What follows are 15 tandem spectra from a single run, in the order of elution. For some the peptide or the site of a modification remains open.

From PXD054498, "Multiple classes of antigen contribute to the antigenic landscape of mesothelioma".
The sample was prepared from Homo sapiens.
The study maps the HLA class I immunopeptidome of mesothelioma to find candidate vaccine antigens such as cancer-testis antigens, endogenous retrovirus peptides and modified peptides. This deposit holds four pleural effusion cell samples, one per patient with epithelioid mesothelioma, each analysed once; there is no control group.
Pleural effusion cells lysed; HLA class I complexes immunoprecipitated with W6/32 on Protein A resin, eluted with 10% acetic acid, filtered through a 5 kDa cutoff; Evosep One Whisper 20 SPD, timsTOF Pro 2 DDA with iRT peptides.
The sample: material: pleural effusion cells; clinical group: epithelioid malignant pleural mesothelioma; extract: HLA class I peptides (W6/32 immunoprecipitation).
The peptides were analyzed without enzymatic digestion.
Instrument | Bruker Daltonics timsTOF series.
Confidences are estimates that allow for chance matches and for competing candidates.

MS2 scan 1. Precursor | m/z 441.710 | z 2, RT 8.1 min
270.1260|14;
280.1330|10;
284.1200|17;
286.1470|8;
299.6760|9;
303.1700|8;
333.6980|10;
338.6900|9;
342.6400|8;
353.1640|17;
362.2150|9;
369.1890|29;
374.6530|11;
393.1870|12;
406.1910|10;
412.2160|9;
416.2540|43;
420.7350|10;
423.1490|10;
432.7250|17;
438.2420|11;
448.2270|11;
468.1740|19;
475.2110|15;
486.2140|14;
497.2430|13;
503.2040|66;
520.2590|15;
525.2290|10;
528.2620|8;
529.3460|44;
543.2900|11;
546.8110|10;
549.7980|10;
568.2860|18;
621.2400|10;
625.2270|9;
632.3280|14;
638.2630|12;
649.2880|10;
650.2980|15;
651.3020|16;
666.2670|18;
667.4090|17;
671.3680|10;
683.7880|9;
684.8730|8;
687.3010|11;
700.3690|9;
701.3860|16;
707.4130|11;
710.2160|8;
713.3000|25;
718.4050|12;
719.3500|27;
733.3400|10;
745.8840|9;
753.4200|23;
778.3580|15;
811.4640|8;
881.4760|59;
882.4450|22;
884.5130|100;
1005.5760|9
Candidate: unknown
Measured neutral mass: 881.405 Da

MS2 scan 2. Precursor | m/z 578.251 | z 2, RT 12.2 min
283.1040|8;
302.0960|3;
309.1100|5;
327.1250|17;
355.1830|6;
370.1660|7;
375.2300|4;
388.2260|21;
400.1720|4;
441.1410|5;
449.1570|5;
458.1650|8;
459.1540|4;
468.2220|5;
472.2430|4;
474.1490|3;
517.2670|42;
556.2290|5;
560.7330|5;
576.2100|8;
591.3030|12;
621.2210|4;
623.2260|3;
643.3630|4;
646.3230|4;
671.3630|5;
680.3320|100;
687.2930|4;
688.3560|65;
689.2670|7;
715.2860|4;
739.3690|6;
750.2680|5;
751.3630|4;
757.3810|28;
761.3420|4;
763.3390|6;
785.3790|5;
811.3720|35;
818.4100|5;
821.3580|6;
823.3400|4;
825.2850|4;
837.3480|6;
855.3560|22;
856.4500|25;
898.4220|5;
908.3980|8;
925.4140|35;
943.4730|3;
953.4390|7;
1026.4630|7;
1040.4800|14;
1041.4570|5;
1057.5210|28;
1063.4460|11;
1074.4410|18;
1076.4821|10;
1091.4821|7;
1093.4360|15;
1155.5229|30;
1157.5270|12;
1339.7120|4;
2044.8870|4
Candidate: ETNMYEGVGR (confidence 0.99)
Chemical formula: C47H74N14O18S
Measured neutral mass: 1154.487 Da
Fragment ions:
388.23 y4
517.27 y5 +E
680.33 y6 +Y
811.37 y7 +M
925.41 y8 +N
1026.46 y9 +T
908.40 y8-NH3
327.13 b3-H2O
458.17 b4-H2O
459.15 b4-NH3
621.22 b5-H2O
750.27 b6-H2O

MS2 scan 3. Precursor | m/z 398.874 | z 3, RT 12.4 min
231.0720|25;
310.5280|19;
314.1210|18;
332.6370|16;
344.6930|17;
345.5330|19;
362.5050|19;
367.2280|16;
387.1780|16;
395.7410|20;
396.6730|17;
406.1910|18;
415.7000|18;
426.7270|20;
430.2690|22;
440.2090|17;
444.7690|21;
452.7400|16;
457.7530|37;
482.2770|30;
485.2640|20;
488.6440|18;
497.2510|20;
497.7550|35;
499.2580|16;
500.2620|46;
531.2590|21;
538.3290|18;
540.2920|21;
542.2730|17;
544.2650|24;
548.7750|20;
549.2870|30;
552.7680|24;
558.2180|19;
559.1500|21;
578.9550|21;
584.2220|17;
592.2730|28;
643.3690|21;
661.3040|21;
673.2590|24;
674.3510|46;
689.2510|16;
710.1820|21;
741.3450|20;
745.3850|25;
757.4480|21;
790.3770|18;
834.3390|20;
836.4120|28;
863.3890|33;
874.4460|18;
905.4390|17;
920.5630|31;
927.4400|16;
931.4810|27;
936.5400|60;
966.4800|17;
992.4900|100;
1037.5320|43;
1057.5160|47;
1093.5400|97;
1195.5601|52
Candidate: unassigned
Measured neutral mass: 1193.600 Da

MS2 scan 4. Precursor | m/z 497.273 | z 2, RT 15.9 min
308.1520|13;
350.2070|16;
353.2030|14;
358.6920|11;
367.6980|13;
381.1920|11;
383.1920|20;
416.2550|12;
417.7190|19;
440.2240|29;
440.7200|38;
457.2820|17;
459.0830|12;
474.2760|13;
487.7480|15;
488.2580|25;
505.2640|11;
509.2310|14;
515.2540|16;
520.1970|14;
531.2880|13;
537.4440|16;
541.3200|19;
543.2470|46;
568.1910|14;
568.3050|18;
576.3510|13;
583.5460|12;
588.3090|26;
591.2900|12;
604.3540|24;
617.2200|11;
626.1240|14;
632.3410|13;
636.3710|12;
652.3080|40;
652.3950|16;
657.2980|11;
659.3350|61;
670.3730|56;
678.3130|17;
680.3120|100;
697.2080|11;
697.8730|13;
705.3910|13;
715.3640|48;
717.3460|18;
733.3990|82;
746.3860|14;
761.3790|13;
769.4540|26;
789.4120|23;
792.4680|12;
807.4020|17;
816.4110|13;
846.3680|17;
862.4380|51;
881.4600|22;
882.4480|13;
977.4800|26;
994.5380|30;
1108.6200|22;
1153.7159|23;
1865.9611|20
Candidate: no reliable match
Measured neutral mass: 992.531 Da

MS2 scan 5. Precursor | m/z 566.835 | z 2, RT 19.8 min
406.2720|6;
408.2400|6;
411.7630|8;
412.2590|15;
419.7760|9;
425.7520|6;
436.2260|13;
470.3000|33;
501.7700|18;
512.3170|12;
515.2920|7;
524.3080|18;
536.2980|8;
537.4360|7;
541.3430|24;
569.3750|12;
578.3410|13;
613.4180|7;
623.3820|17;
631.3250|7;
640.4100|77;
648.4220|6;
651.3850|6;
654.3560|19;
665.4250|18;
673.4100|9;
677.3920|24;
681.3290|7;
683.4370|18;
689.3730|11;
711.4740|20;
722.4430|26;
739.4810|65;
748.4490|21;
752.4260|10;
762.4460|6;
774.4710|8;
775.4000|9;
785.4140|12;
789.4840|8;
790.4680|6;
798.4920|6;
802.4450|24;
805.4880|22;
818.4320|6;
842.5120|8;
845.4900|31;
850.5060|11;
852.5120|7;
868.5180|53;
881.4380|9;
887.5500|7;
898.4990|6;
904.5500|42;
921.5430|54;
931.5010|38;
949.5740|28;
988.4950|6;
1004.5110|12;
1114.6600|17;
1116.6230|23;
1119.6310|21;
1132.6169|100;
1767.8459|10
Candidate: EVVKKVNAVF (confidence 0.95)
Chemical formula: C53H89N13O14
Measured neutral mass: 1131.655 Da
Fragment ions:
677.39 y6
805.49 y7 +K
904.55 y8 +V
683.44 b6
868.52 b8 +NA
665.43 b6-H2O
850.51 b8-H2O
425.75 b8-H2O^2
949.57 b9-H2O

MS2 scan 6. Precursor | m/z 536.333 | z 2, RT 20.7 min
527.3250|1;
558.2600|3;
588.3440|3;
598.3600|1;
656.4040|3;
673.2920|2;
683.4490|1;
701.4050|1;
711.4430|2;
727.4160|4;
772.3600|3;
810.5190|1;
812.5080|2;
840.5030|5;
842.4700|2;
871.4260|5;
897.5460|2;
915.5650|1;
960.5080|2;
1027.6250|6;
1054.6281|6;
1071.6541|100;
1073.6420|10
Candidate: TLIRNIVSR (confidence 0.90)
Chemical formula: C46H86N16O13
Measured neutral mass: 1070.651 Da
Fragment ions:
588.34 y5
598.36 b5
711.44 b6 +I
810.52 b7 +V
897.55 b8 +S
727.42 y6-NH3
840.50 y7-NH3
683.45 a6
527.33 prec-H2O^2
1071.65 prec

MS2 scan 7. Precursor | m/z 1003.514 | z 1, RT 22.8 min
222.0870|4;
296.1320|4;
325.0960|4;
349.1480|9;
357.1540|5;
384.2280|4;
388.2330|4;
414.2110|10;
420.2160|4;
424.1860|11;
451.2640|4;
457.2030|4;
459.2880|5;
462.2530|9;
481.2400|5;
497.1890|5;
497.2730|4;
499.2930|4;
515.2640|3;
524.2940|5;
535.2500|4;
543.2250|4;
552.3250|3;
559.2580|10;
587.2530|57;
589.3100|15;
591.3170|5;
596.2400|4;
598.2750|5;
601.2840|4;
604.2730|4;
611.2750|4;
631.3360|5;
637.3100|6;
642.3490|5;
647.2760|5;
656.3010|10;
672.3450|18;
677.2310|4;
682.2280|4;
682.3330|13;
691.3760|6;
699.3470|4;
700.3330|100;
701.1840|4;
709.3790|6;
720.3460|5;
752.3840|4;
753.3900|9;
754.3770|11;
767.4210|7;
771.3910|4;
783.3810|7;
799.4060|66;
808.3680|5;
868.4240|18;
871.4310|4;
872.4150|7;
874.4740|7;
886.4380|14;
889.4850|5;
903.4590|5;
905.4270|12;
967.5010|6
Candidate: THGQYIVSV (confidence 0.95)
Chemical formula: C45H70N12O14
Measured neutral mass: 1002.507 Da
Fragment ions:
296.13 b3 +THG
424.19 b4 +Q
587.25 b5 +Y
700.33 b6 +I
799.41 b7 +V
886.44 b8 +S
691.38 y6-NH3
682.33 b6-H2O
868.42 b8-H2O
559.26 a5
672.35 a6
349.15 int. GQY

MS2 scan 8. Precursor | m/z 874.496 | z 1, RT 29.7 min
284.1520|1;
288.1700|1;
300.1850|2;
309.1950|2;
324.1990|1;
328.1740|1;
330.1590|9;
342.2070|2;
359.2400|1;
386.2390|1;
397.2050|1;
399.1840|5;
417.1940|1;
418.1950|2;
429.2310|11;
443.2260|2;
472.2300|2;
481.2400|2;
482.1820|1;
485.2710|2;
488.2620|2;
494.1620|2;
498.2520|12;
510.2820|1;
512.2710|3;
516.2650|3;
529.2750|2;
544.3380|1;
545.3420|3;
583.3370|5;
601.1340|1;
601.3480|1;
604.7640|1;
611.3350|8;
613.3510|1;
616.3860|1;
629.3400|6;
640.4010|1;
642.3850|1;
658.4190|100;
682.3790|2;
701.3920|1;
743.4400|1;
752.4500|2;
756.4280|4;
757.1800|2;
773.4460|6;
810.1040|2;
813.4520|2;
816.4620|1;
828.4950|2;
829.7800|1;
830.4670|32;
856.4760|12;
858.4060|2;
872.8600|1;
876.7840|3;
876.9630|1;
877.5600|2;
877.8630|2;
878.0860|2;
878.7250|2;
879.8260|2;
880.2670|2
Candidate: TDIVSIAR (confidence 0.95)
Chemical formula: C37H67N11O13
Measured neutral mass: 873.489 Da
Fragment ions:
359.24 y3 +IAR
545.34 y5 +VS
658.42 y6 +I
773.45 y7 +D
330.16 b3 +TDI
429.23 b4 +V
516.27 b5 +S
629.34 b6 +I
640.40 y6-H2O
756.43 y7-NH3
498.25 b5-H2O
611.34 b6-H2O
682.38 b7-H2O
488.26 a5
601.35 a6
856.48 prec-H2O
300.19 int. IVS

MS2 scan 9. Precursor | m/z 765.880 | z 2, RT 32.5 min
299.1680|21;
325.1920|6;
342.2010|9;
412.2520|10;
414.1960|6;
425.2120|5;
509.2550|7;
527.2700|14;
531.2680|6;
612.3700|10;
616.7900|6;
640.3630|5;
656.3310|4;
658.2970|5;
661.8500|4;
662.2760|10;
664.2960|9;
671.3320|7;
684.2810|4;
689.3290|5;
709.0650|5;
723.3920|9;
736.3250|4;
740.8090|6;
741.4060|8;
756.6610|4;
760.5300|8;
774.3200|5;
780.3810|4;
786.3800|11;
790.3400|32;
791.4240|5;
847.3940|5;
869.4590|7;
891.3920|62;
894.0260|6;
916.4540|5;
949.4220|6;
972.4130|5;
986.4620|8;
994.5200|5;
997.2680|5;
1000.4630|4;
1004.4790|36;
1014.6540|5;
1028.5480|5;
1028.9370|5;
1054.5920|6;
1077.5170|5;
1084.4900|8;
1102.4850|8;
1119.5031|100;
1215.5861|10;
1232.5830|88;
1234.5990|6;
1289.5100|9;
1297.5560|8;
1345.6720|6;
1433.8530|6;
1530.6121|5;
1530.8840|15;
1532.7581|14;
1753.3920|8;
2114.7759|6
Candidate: NAILDLTQNTYQH (confidence 0.99)
Chemical formula: C66H103N19O23
Measured neutral mass: 1529.745 Da
Fragment ions:
662.28 y5
790.34 y6 +Q
891.39 y7 +T
1004.48 y8 +L
1119.50 y9 +D
1232.58 y10 +L
616.79 y10^2
1345.67 y11 +I
299.17 b3 +NAI
412.25 b4 +L
527.27 b5 +D
640.36 b6 +L
741.41 b7 +T
869.46 b8 +Q
986.46 y8-H2O
1102.49 y9-NH3
1215.59 y10-NH3
509.26 b5-H2O
723.39 b7-H2O
612.37 a6
342.20 int. ILD

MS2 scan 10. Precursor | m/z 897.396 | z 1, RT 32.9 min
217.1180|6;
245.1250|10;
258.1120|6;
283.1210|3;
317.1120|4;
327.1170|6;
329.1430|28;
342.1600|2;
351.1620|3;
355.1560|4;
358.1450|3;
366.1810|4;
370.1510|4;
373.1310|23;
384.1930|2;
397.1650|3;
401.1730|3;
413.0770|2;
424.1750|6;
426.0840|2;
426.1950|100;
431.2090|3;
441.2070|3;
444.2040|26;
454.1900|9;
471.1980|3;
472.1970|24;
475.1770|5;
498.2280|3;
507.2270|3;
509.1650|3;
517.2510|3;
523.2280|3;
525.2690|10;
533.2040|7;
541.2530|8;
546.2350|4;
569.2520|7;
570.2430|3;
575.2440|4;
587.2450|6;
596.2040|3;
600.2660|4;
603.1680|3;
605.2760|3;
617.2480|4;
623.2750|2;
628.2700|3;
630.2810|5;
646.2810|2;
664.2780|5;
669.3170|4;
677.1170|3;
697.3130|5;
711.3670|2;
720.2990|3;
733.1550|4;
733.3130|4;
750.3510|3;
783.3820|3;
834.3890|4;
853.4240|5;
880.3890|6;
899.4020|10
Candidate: GEADVPFY (confidence 0.90)
Chemical formula: C42H56N8O14
Measured neutral mass: 896.389 Da
Fragment ions:
329.14 y2 +FY
426.20 y3 +P
525.27 y4 +V
258.11 b3 +GEA
373.13 b4 +D
472.20 b5 +V
569.25 b6 +P
454.19 b5-H2O
444.20 a5
541.25 a6
880.39 prec-NH3
245.13 int. PF

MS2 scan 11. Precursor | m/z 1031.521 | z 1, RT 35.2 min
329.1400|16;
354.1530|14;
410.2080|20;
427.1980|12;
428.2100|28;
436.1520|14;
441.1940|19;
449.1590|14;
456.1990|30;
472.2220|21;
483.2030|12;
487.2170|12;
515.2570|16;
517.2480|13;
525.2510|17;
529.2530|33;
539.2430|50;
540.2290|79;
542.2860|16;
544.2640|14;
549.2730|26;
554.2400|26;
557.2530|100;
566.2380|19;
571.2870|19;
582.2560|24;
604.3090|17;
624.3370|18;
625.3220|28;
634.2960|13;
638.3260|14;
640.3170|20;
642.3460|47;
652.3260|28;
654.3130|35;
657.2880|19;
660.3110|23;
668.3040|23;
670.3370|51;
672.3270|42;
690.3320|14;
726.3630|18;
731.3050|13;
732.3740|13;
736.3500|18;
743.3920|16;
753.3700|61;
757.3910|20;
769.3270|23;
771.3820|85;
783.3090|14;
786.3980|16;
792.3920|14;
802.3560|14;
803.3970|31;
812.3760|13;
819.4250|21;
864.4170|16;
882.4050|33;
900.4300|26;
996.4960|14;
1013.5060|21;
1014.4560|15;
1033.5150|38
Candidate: EVAQELTEL (confidence 0.85); or TTPQELTLE (confidence 0.10)
Different peptides fit this precursor.
Chemical formula: C44H74N10O18
Measured neutral mass: 1030.514 Da
Fragment ions for the leading candidate:
604.31 y5
732.37 y6 +Q
803.40 y7 +A
428.21 b4
557.25 b5 +E
670.34 b6 +L
771.38 b7 +T
900.43 b8 +E
539.24 b5-H2O
540.23 b5-NH3
652.33 b6-H2O
753.37 b7-H2O
882.41 b8-H2O
529.25 a5
642.35 a6
743.39 a7
1013.51 prec-H2O
329.14 int. AQE

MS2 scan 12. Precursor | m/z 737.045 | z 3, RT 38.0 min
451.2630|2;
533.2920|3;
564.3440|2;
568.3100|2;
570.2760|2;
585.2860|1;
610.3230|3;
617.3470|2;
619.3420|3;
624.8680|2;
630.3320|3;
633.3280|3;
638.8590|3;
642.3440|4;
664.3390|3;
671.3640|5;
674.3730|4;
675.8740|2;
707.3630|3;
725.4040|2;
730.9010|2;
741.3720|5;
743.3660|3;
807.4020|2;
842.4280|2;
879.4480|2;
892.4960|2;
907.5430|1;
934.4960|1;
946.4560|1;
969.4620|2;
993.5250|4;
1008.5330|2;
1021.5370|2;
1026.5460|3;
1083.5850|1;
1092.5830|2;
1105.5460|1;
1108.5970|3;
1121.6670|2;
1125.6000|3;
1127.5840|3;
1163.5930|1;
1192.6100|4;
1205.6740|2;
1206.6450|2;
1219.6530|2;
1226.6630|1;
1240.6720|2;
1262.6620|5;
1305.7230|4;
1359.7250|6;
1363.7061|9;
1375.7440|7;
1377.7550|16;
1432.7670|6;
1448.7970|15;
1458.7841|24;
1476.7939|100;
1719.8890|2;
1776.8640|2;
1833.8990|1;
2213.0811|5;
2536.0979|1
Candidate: not identified
Measured neutral mass: 2208.113 Da

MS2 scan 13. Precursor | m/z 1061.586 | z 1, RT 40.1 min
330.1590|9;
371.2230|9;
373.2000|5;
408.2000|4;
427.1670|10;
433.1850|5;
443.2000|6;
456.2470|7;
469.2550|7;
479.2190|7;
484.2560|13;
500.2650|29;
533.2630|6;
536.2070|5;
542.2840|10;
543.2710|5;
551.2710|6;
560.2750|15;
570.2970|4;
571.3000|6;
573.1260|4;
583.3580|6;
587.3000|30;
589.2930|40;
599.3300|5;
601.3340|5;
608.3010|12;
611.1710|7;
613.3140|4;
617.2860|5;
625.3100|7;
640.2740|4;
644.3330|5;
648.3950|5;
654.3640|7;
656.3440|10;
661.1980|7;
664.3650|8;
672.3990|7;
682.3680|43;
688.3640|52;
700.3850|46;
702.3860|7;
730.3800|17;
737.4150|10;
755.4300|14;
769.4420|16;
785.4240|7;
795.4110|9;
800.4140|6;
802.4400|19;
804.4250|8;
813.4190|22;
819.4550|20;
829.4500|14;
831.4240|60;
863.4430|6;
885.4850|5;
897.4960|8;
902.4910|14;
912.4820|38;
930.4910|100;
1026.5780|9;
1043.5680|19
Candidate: EIKESLMVL (confidence 0.95)
Chemical formula: C47H84N10O15S
Measured neutral mass: 1060.579 Da
Fragment ions:
819.46 y7
371.22 b3 +EIK
500.27 b4 +E
587.30 b5 +S
700.39 b6 +L
831.42 b7 +M
930.49 b8 +V
802.44 y7-NH3
682.37 b6-H2O
813.42 b7-H2O
912.48 b8-H2O
902.49 a8
1043.57 prec-H2O
330.16 int. ESL

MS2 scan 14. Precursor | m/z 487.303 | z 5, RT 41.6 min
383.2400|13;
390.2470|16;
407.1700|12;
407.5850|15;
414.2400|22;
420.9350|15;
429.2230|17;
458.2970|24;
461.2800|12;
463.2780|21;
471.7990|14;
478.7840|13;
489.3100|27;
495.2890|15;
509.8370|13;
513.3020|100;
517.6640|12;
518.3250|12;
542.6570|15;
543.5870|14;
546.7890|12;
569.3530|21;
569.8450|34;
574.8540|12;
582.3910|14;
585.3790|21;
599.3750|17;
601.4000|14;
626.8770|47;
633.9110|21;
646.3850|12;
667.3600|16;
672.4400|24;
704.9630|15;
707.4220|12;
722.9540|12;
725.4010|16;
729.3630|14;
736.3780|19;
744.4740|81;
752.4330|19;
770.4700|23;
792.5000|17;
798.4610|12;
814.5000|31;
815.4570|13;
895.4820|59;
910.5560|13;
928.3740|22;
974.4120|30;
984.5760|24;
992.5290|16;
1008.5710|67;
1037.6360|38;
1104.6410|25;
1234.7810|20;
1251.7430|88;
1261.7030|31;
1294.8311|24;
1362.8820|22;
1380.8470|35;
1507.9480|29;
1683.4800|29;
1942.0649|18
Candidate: SRAVRNLKKKLLPWQRRGLL (confidence 0.85); or none of these (confidence 0.15)
Chemical formula: C110H194N38O24
Measured neutral mass: 2431.479 Da
Fragment ions:
458.30 y4
513.30 y8^2
569.85 y9^2 +L
1251.74 y10 +L
1507.95 y12 +KK
414.24 b4
463.28 b8^2
1294.83 b11 +KKL
1008.57 y8-NH3
1234.78 y10-NH3
1362.88 y11-NH3
667.36 b6-NH3
390.25 b7-H2O^2
518.33 b9-H2O^2
582.39 b10-H2O^2
744.47 b13-NH3^2

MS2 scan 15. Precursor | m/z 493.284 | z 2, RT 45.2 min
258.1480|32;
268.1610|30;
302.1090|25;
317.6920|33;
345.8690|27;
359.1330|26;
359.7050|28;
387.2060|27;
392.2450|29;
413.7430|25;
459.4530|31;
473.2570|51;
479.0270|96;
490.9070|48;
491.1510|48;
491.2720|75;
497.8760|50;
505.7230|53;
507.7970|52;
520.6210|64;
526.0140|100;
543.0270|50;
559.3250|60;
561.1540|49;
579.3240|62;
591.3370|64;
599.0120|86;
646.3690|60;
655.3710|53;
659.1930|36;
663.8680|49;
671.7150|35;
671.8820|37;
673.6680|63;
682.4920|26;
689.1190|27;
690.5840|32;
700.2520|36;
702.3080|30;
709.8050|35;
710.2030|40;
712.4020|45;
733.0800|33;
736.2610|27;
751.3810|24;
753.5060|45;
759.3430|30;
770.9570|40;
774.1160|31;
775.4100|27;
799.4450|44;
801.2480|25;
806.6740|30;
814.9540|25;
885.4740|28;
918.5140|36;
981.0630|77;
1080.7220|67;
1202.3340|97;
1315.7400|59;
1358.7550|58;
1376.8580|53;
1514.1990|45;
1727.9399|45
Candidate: unassigned
Measured neutral mass: 984.553 Da